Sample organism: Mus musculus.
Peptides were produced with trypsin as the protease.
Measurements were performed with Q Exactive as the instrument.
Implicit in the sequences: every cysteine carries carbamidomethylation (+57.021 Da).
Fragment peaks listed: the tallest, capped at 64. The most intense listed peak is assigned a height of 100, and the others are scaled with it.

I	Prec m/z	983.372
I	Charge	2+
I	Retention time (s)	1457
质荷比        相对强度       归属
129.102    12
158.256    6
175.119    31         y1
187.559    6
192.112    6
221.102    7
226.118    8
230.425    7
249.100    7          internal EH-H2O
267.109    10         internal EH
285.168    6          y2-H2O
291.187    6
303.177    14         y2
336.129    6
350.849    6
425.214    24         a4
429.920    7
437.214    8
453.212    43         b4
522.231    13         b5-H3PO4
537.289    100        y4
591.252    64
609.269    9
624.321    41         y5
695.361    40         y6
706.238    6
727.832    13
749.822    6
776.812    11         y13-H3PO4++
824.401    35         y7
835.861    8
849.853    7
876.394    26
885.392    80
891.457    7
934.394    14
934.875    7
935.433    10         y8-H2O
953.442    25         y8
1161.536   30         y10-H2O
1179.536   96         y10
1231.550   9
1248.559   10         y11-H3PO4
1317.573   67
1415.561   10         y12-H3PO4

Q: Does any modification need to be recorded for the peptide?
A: Yes. Modification list: phosphorylation on S5 and phosphorylation on S6.

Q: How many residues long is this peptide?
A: The peptide has 16 residues.

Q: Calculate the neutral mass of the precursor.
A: The m/z less the proton mass (1.00728), all multiplied by 2, is 1964.729 Da.

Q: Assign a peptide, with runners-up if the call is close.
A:
1. VSEHS(+79.97)S(+79.97)PEEEASPHQR | 99%